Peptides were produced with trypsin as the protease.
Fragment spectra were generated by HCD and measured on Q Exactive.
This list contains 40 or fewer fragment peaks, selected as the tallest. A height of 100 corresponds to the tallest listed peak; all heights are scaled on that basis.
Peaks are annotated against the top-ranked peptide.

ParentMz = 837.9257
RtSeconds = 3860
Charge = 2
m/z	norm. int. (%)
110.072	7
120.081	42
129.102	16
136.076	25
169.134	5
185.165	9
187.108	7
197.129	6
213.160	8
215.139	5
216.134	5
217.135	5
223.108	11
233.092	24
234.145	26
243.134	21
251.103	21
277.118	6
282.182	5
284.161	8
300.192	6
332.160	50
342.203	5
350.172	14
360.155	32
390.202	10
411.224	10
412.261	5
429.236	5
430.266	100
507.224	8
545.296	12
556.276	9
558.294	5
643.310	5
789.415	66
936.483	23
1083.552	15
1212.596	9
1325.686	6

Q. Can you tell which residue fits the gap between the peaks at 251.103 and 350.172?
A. Delta = 99.069; match: valine (V) (residue mass 99.068).

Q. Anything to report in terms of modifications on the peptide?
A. Negative.

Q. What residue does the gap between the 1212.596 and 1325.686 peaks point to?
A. The difference is 113.090, which corresponds to leucine or isoleucine (L/I), residue mass 113.084.

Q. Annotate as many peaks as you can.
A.
| m/z | ion |
|---|---|
| 120.081 | immonium F |
| 129.102 | y1-H2O+ |
| 136.076 | immonium Y |
| 169.134 | int. PV-CO |
| 185.165 | int. VL-CO |
| 187.108 | int. SV |
| 197.129 | int. PV |
| 213.160 | int. VL |
| 215.139 | int. LE-CO |
| 216.134 | y2-H2O+ |
| 223.108 | a2+ |
| 233.092 | b2-H2O+ |
| 234.145 | y2+ |
| 243.134 | int. LE |
| 251.103 | b2+ |
| 277.118 | int. EF |
| 282.182 | int. SVL-H2O |
| 284.161 | int. PVS |
| 300.192 | int. SVL |
| 332.160 | b3-H2O+ |
| 342.203 | int. VLE |
| 350.172 | b3+ |
| 360.155 | int. PFD |
| 390.202 | int. LEF |
| 429.236 | int. SVLE |
| 430.266 | y4+ |
| 507.224 | int. FPFD |
| 545.296 | y5+ |
| 556.276 | int. PFDPV |
| 643.310 | int. PFDPVS |
| 789.415 | y7+ |
| 936.483 | y8+ |
| 1083.552 | y9+ |
| 1212.596 | y10+ |
| 1325.686 | y11+ |

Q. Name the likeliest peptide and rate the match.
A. YSVLEFFPFDPVSK
Est. probability: 99%

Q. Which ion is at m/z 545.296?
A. The signal at m/z 545.296 corresponds to y5+, namely the last 5 residues (DPVSK), charge 1+.

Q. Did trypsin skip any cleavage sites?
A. No, none.

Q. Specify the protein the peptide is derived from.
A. Plasma membrane ATPase (BJF96_g5017, A0A2J8C3N6), residues 448 to 461.